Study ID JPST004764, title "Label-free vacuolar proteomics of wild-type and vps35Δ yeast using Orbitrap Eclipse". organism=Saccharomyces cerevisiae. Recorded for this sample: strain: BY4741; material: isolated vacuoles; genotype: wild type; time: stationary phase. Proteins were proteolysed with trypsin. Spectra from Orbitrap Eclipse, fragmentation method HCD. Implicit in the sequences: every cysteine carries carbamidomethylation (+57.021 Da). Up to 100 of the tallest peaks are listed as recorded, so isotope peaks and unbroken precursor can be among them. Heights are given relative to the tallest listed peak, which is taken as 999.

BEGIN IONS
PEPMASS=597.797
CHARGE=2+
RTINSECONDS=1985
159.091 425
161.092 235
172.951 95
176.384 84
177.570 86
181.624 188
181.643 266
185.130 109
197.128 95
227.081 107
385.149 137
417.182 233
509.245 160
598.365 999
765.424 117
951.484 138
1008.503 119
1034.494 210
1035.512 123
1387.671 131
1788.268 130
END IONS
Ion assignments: 161.092 y2+, 765.424 y8+, 951.484 y10+, 1008.503 y11+, 1034.494 b10+, 159.091 W immonium
Candidates:
#1 WGDAPVHSIAAA (fairly high)
Modifications: none | Formula: C54H79N15O16 | Bond coverage: 4 of 11 | Protein match: Glycolipid 2-alpha-mannosyltransferase (KRE2, P27809) | Protein's organism: Saccharomyces cerevisiae | Observed mass: 1193.579 Da | Order not fixed by the main ion series: D3-A4, P5-A10